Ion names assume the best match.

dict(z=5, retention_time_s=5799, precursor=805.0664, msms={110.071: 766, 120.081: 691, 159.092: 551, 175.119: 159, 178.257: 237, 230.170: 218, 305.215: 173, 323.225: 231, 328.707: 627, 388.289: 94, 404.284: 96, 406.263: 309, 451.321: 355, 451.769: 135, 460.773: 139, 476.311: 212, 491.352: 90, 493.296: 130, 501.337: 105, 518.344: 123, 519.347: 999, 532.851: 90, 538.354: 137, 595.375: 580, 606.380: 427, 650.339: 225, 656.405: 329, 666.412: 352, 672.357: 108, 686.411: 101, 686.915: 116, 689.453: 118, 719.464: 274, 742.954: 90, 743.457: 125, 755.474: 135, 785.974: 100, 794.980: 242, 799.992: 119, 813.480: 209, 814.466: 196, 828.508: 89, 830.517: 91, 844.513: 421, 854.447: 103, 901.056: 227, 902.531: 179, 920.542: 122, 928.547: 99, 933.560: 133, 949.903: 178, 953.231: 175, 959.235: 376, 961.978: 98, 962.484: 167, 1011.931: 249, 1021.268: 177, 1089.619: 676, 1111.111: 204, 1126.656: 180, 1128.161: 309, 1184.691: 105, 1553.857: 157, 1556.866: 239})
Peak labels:
- y1 +K(+304.21), 451.321
- y2 +S, 538.354
- y3 +G, 595.375
- y4 +A, 666.412
- y5 +F, 813.480
- y18++, 1111.111
- y28+++, 1089.619
- b1 +(+304.21)-T, 406.263
- b2 +I, 519.347
- b3 +H, 656.405
- b3++, 328.707
- b4 +V, 755.474
- b12++, 794.980
- b13++ +V, 844.513
- b14++ +I, 901.056
- b25+++, 959.235
- b26+++ +W, 1021.268
- b2-H2O, 501.337
- b12-H2O++, 785.974
- a2, 491.352
- Imm-H, 110.071
- Imm-F, 120.081
- Imm-W, 159.092
- whole tag, 305.215
Interpretation: (+304.21)-TIHVPAGRPIELVIPITGRPPPTASWFFAGSK(+304.21) (confidence 90%)
Theoretical neutral mass: 4020.2962 Da; Share of listed intensity explained: 58%; Backbone bonds with an ion: 14 of 31; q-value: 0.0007; Protein match: Titin (Ttn, A2ASS6); Location: 31536-31567; Precursor neutral mass: 4020.296 Da; Residues the ladder does not order: P5-L12, P15-S25

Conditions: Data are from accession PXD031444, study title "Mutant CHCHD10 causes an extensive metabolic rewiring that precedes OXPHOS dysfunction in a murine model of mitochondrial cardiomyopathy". The sample is from Mus musculus. Proteolytic enzyme: trypsin. Acquired on Orbitrap Fusion Lumos with HCD.